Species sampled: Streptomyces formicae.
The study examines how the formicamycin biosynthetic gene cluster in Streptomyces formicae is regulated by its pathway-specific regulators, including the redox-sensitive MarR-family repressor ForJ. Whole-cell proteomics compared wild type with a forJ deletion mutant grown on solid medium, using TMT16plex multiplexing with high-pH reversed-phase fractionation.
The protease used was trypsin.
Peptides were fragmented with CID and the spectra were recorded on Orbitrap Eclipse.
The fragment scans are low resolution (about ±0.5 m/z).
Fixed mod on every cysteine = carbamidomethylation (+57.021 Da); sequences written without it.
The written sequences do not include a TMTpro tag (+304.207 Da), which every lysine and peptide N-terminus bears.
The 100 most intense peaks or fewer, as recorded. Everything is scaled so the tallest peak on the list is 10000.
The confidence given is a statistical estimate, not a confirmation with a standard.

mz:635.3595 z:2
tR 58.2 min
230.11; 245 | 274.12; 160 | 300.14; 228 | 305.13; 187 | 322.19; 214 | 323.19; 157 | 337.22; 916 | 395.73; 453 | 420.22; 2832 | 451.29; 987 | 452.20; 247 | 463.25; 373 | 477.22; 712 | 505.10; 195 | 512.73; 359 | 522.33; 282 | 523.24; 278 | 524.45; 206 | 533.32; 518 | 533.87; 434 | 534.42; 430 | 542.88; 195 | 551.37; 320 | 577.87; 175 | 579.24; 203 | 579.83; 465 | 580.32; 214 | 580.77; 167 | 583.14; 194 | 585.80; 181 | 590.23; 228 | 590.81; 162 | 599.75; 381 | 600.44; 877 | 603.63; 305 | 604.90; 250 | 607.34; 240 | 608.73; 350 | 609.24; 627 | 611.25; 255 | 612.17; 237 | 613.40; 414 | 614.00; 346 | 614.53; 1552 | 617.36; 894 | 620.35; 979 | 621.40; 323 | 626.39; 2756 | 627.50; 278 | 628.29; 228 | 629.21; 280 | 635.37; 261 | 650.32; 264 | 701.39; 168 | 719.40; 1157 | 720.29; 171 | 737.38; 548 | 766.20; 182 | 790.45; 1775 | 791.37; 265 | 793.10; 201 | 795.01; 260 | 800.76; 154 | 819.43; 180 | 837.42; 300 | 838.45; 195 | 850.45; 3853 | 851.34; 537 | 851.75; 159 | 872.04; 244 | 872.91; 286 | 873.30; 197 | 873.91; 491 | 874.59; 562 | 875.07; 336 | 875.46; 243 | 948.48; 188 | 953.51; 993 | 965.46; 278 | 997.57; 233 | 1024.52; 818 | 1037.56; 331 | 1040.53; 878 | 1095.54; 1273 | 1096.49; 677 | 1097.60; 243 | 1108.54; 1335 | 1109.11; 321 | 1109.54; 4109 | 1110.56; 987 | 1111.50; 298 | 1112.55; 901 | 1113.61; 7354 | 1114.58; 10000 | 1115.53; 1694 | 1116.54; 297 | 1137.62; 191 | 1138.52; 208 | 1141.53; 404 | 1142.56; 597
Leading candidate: DLSVAYAAR
How sure: confident
Could also be: none in contention
Elemental formula: C50[13C]7H93N13[15N]2O17
Precursor mass error: -0.4 ppm
Bonds covered: 8 of 8
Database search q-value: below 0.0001
Protein: Siderophore biosynthesis non-ribosomal peptide synthetase modules, Bacillibactin synthetase component F (KY5_0487c, A0A291Q1Y7)
Stretches of unproven order: none
Ions assigned:
y3-NH3: 300.14
b1: 420.22
y4-NH3: 463.25
b2: 533.32
y5: 551.37
b3: 620.35
b3 iso1: 621.40
parent-H2O++: 626.39
y6: 650.32
b4-H2O: 701.39
b4: 719.40
y7: 737.38
b5: 790.45
b5 iso1: 791.37
y8: 850.45
y8 iso1: 851.34
b6: 953.51
b7: 1024.52
b8: 1095.54
b8 iso1: 1096.49